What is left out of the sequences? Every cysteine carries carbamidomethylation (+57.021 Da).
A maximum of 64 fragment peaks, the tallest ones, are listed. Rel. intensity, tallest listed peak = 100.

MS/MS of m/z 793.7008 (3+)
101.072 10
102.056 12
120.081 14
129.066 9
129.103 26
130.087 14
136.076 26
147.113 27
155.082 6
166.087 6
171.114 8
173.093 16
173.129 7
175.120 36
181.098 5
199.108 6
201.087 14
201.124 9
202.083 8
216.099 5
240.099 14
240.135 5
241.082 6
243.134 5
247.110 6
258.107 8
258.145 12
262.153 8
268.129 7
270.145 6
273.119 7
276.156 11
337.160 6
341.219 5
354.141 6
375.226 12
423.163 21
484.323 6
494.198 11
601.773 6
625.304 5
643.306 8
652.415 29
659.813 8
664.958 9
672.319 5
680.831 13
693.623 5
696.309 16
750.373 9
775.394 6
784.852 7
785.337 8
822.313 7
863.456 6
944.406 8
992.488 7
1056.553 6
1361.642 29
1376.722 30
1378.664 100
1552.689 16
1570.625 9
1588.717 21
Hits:
#1 EQNSALPTSSQDEELM(+15.99)EVVEK (0.90)
Mods: oxidation on M16; Elemental formula: C97H159N25O42S; Precursor error: +0.4 ppm; Intensity explained: 23%; Cleavages seen: 7 of 20; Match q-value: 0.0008; Neutral mass: 2378.081 Da; Stretches of unproven order: E1-Q2, N3-L6, P7-E14, M16-V18
Annotated peaks:
101.072 10 immonium Q
102.056 12 a1
120.081 14 unassigned
129.066 9 unassigned
129.103 26 y1-H2O
130.087 14 y1-NH3
136.076 26 unassigned
147.113 27 y1
155.082 6 unassigned
166.087 6 unassigned
171.114 8 unassigned
173.093 16 unassigned
173.129 7 unassigned
175.120 36 unassigned
181.098 5 unassigned
199.108 6 unassigned
201.087 14 unassigned
201.124 9 unassigned
202.083 8 unassigned
216.099 5 unassigned
240.099 14 b2-H2O
240.135 5 unassigned
241.082 6 b2-NH3
243.134 5 unassigned
247.110 6 unassigned
258.107 8 b2
258.145 12 y2-H2O
262.153 8 unassigned
268.129 7 unassigned
270.145 6 unassigned
273.119 7 unassigned
276.156 11 y2
337.160 6 unassigned
341.219 5 unassigned
354.141 6 b3-H2O
375.226 12 y3
423.163 21 unassigned
484.323 6 unassigned
494.198 11 unassigned
601.773 6 unassigned
625.304 5 unassigned
643.306 8 b6
652.415 29 unassigned
659.813 8 unassigned
664.958 9 unassigned
672.319 5 unassigned
680.831 13 unassigned
693.623 5 unassigned
696.309 16 unassigned
750.373 9 y6
775.394 6 unassigned
784.852 7 unassigned
785.337 8 unassigned
822.313 7 unassigned
863.456 6 y7
944.406 8 unassigned
992.488 7 unassigned
1056.553 6 unassigned
1361.642 29 unassigned
1376.722 30 unassigned
1378.664 100 unassigned
1552.689 16 unassigned
1570.625 9 unassigned
1588.717 21 unassigned

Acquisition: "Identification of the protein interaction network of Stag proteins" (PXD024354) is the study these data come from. Taxon: Homo sapiens. Sample details: strain: HCT116 RAD21-mAID-mClover OsTIR1; material: chromatin-bound protein immunoprecipitate. The protein sample was treated with trypsin for digestion. The instrument was Q Exactive. Fragments with a clear isotope pattern were recalculated as singly charged ions.